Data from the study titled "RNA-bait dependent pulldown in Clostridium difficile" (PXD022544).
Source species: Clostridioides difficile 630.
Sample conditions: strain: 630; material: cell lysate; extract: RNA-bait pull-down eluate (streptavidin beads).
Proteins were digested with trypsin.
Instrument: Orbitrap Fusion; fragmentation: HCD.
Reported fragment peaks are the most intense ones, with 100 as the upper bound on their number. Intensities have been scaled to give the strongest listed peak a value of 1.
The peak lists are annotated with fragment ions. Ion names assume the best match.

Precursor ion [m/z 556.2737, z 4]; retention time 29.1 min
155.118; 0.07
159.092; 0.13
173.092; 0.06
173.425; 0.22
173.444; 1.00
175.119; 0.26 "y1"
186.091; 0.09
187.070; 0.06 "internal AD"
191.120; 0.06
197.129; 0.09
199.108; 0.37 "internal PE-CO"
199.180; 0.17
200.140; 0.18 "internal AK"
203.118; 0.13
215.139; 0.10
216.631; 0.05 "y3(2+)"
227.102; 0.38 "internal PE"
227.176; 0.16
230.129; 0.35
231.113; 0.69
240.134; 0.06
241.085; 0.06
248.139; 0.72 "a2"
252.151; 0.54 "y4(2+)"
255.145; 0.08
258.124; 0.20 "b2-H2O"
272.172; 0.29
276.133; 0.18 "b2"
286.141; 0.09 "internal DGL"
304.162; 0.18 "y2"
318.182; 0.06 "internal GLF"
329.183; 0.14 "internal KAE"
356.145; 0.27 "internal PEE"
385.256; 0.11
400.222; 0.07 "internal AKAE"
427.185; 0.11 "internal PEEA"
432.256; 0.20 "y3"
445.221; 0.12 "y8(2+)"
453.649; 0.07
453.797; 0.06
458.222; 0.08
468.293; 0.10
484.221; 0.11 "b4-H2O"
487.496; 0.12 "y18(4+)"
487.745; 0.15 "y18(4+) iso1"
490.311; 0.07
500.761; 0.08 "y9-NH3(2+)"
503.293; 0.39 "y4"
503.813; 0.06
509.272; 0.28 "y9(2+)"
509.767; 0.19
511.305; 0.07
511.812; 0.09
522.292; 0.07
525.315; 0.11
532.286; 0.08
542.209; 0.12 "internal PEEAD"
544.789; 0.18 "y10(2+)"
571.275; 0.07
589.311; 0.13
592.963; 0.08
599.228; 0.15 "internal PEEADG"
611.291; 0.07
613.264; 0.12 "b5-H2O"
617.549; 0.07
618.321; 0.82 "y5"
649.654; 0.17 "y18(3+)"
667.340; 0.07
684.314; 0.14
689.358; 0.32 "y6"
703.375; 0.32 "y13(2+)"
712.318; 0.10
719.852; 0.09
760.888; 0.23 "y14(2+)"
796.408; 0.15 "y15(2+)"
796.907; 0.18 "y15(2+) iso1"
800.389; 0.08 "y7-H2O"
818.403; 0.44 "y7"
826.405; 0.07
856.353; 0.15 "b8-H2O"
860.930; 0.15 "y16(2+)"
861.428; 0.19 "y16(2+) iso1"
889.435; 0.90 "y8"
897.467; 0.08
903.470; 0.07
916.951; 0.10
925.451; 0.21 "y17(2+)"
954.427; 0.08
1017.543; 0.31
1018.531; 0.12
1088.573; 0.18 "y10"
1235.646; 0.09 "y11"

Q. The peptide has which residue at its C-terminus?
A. Arginine [R].

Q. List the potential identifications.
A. QFPEEADGLFAKAEADAKER
Conf.: confident, 99%